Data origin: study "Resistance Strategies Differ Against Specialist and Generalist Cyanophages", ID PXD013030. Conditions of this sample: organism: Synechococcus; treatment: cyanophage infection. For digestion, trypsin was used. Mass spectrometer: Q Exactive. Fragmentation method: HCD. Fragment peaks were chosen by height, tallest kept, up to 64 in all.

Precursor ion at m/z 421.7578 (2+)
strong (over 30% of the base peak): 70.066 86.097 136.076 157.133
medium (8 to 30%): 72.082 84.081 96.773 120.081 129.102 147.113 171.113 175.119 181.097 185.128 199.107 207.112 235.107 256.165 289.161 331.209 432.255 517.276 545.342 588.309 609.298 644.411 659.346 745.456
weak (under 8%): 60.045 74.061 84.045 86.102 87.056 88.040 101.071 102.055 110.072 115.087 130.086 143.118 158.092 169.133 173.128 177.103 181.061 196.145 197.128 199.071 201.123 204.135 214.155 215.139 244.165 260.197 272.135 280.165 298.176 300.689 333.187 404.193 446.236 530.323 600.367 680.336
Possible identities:
1. PTVLVSAR, probability 0.99
Modifications: none; Precursor mass error: -1.3 ppm; Intensity explained: 46%; Bonds covered: 6 of 7; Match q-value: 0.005
Explained peaks: 60.045 -> immonium S, 70.066 -> immonium P, 72.082 -> immonium V, 74.061 -> immonium T, 86.097 -> immonium L/I, 158.092 -> y(1)-17, 171.113 -> a(2), 173.128 -> int(TV-28), 175.119 -> y(1), 181.097 -> b(2)-18, 199.107 -> b(2), 201.123 -> int(TV), 280.165 -> b(3)-18, 298.176 -> b(3), 333.187 -> y(3), 432.255 -> y(4), 545.342 -> y(5), 644.411 -> y(6), 745.456 -> y(7)